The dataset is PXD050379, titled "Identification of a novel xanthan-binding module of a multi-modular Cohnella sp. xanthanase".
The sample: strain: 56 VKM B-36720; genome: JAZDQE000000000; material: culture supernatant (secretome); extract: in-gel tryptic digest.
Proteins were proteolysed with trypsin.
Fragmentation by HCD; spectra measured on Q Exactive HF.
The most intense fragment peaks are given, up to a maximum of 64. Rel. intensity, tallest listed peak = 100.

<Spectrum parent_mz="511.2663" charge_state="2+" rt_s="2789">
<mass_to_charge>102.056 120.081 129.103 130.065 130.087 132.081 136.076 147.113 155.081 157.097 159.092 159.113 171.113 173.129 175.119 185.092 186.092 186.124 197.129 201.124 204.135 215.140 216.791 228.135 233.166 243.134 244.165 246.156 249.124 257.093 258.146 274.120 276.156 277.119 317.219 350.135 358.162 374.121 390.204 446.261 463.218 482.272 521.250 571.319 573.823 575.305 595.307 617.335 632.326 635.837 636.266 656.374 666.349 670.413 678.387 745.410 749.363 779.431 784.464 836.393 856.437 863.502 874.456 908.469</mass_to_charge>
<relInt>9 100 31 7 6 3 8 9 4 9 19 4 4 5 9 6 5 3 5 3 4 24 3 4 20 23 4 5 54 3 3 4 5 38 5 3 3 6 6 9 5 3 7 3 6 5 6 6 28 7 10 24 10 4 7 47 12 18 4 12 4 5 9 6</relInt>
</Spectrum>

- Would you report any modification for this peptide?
  No reportable modification.

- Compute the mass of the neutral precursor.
  Multiplying (m/z − 1.00728) by 2 gives a neutral mass of 1020.518 Da.

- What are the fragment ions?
  y1	147.11
y2	276.16
y4	446.26
y5	575.31
y6	632.33
y7	745.41
y8	874.46
b2	277.12
b3	390.20
y1-H2O	129.10
y1-NH3	130.09
y2-H2O	258.15
y8-H2O	856.44
a2	249.12
int LG	171.11
int EL-CO	215.14
int EL	243.13
Imm-E	102.06
Imm-F	120.08

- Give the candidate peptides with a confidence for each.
  FELGEGLEK - 0.99

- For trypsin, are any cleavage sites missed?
  None present.